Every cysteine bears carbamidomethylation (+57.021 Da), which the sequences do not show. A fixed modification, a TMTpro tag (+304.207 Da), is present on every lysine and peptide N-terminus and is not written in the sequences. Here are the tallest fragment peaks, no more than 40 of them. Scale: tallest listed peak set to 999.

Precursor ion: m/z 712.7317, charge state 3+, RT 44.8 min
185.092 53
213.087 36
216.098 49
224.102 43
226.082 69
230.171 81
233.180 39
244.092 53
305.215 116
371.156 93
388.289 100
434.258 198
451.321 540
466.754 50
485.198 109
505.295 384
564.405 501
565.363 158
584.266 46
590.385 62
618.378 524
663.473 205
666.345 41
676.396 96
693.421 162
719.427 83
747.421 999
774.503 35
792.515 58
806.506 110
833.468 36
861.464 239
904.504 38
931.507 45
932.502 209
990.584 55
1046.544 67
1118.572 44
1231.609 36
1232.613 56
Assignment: EALEPSGENVIQNK
Confidence: confident
Mods: only the fixed ones; Theoretical neutral mass: 2135.1719 Da; Precursor error: +0.6 ppm; Matched intensity: 67%; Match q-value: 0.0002; Species: Homo sapiens; Precursor neutral mass: 2135.173 Da
Identified fragments:
  451.321 y1
  565.363 y2
  693.421 y3
  806.506 y4
  434.258 b1
  505.295 b2
  618.378 b3
  747.421 b4
  931.507 b6
  1231.609 b9
  676.396 y3-NH3
  590.385 a3
  719.427 a4
  185.092 internal-PS
  216.098 internal-EN-CO
  226.082 internal-EN-H2O
  244.092 internal-EN
  371.156 internal-EPSG
  485.198 internal-PSGEN
  584.266 internal-PSGENV
  305.215 tag ion

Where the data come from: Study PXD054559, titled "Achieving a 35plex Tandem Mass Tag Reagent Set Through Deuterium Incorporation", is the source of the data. The origin of the sample is Homo sapiens. The sample: material: cells. Proteolysis was carried out with trypsin. MS/MS fragmentation: HCD.